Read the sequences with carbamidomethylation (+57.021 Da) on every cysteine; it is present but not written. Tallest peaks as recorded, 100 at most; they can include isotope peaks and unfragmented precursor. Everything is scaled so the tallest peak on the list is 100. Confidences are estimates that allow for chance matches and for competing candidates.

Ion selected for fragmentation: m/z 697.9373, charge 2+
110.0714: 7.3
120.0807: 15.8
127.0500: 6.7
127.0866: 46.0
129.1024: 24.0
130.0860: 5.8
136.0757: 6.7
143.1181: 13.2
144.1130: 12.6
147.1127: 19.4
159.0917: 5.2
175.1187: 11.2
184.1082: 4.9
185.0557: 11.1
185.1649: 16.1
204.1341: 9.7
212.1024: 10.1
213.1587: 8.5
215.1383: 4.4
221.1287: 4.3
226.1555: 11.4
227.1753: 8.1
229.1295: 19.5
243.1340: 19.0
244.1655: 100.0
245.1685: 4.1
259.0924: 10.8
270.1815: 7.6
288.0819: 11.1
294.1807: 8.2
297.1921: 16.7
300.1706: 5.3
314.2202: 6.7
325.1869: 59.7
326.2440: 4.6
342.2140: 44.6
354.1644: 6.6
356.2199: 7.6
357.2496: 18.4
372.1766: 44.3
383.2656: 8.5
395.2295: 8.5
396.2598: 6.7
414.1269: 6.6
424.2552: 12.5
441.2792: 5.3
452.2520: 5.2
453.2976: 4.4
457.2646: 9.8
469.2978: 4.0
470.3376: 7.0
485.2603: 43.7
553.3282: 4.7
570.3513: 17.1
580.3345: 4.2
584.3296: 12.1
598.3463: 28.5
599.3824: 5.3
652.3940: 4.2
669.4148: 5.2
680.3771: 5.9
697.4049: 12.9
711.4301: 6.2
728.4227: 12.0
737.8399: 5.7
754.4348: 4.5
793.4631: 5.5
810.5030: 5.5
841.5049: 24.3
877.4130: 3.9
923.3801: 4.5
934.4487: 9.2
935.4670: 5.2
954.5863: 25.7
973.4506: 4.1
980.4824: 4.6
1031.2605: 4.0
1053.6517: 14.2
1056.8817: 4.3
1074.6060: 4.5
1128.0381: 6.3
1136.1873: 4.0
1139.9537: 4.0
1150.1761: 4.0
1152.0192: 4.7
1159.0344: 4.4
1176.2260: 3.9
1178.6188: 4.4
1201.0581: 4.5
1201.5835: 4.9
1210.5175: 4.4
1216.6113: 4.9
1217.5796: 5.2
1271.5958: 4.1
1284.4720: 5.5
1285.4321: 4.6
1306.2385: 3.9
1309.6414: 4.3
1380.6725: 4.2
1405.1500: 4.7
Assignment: [+43.0058]-KGIVLLEELLPK
Probability correct: 0.50
Close rivals: K[+43.0058]GIVLLEELLPK, 0.45
Positional isomers that this scan does not fully resolve.
Source protein: Mitochondrial fission 1 protein (FIS1, Q9Y3D6)
Assignments under the best match: 129.1024 = y1-H2O; 130.0860 = y1-NH3; 144.1130 = a1; 147.1127 = y1; 212.1024 = b2-NH3; 226.1555 = y2-H2O; 229.1295 = b2; 244.1655 = y2; 245.1685 = y2 M+1; 270.1815 = GIV internal; 314.2202 = a3; 325.1869 = b3-NH3; 326.2440 = IVL internal; 342.2140 = b3; 354.1644 = LEE-H2O internal; 356.2199 = LLE internal; 357.2496 = y3; 372.1766 = LEE internal; 383.2656 = GIVL internal; 424.2552 = b4-NH3; 441.2792 = b4; 470.3376 = y4; 485.2603 = LLEE internal; 599.3824 = y5; 728.4227 = y6; 841.5049 = y7; 954.5863 = y8; 1053.6517 = y9

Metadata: The sample was sourced from Homo sapiens. Enzyme used for proteolysis: trypsin. The experiment used HCD for fragmentation.